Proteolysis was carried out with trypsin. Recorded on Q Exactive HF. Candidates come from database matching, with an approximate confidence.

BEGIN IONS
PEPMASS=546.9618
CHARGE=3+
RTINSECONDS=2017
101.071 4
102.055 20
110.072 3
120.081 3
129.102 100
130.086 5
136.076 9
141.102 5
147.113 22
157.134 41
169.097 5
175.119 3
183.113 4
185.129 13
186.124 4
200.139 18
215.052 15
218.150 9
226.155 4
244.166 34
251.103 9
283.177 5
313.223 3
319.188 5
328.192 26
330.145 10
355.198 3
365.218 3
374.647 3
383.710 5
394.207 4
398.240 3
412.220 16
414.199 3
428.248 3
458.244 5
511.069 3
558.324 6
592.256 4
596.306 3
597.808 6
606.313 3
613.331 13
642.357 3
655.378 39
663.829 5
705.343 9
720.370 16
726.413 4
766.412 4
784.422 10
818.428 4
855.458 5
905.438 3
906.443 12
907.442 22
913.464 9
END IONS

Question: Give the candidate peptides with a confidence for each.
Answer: AKIDQGLEEPGKEPK
Conf.: firm, 99%
Competing matches: n/a

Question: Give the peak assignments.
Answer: 101.071 = immonium Q | 102.055 = immonium E | 129.102 = y1-H2O | 130.086 = y1-NH3 | 147.113 = y1 | 183.113 = b2-NH3 | 186.124 = GK internal | 200.139 = b2 | 226.155 = y2-H2O | 244.166 = y2 | 283.177 = PGK internal | 313.223 = b3 | 319.188 = y6-H2O 2+ | 328.192 = y6 2+ | 355.198 = y3-H2O | 383.710 = y7-H2O 2+ | 412.220 = EPGK internal | 414.199 = IDQG internal | 428.248 = b4 | 558.324 = y5 | 596.306 = b6-NH3 | 597.808 = y11-NH3 2+ | 606.313 = y11 2+ | 613.331 = b6 | 655.378 = y6 | 663.829 = y12 2+ | 720.370 = y13 2+ | 726.413 = b7 | 766.412 = y7-H2O | 784.422 = y7 | 855.458 = b8 | 913.464 = y8